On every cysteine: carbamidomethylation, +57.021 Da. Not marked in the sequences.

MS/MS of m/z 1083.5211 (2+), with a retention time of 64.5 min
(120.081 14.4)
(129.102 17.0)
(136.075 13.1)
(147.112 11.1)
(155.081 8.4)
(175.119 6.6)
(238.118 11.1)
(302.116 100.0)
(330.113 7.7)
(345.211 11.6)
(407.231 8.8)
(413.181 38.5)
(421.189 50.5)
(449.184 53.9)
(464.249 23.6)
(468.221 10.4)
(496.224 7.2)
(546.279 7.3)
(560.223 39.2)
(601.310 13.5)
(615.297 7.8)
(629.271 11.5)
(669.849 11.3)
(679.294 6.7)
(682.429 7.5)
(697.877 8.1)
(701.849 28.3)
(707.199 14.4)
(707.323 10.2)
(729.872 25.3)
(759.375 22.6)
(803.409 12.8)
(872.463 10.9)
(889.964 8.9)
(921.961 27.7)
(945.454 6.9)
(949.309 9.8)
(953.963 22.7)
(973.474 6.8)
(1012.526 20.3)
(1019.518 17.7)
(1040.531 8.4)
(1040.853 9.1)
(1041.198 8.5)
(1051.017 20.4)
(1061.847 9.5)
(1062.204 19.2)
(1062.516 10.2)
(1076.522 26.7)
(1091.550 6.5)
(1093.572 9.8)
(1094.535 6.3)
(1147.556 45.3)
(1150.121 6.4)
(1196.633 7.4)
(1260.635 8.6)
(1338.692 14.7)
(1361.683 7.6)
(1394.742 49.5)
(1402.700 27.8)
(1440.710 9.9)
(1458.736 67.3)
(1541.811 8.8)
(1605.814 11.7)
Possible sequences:
1) QFPGMFPTIAGM[+15.9949]IGTHGPYK [90%]
Chemical formula: C100H148N24O26S2 | Error: -7.5 ppm | Intensity explained: 40% | Cleavages seen: 12 of 19 | Stretches of unproven order: Q1-M5, I9-A10, G14-T15, P18-Y19
Peaks accounted for: 120.081 [immonium F]; 129.102 [y1-H2O]; 136.075 [immonium Y]; 147.112 [y1]; 407.231 [y3]; 413.181 [b4-NH3]; 464.249 [y4]; 601.310 [y5]; 697.877 [y14-CH4SO++]; 729.872 [y14++]; 759.375 [y7]; 803.409 [y15++]; 872.463 [y8]; 1076.522 [y10]; 1147.556 [b11]; 1196.633 [y12-CH4SO]; 1260.635 [y12]; 1361.683 [y13]; 1394.742 [y14-CH4SO]; 1440.710 [y14-H2O]; 1458.736 [y14]; 1541.811 [y15-CH4SO]; 1605.814 [y15]

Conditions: Enzymatic digestion was performed using trypsin. Fragmentation type: HCD.